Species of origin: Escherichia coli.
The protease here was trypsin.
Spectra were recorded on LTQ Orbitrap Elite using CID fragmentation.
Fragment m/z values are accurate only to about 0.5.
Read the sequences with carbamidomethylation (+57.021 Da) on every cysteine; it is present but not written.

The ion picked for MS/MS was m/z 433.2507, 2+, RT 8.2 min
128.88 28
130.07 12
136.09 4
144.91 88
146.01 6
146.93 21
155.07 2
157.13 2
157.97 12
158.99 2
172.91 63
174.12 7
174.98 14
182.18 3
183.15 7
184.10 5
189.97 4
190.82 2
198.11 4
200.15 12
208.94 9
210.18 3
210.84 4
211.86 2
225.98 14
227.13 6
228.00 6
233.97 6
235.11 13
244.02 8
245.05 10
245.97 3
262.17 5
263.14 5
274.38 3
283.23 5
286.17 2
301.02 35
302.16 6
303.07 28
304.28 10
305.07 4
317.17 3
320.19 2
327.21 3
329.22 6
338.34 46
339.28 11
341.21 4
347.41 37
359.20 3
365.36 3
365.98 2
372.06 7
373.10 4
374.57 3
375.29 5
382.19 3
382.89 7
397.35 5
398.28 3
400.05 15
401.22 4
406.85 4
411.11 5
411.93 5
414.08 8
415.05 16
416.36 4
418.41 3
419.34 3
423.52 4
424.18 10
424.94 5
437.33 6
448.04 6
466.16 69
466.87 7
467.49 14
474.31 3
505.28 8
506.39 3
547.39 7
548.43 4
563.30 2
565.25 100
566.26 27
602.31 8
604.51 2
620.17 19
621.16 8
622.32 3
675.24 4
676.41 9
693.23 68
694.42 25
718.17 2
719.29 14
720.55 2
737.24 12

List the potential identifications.
TAQVYRK
ID confidence: 99%
Other contenders: none found

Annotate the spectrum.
[(565.25, "y4"), (144.91, "a2"), (466.16, "y3"), (693.23, "y5"), (172.91, "b2"), (347.41, "y5(2+)"), (301.02, "b3"), (128.88, "y1-H2O"), (303.07, "y2"), (566.26, "y4 isotope"), (694.42, "y5 isotope"), (146.93, "y1"), (400.05, "b4"), (719.29, "b6"), (424.18, "precursor-H2O(2+)"), (401.22, "b4 isotope")]

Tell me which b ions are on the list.
b2, b3, b4 and b6.

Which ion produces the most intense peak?
The ion observed at m/z 565.25 is y4. It represents the last 4 residues (VYRK), charge 1+.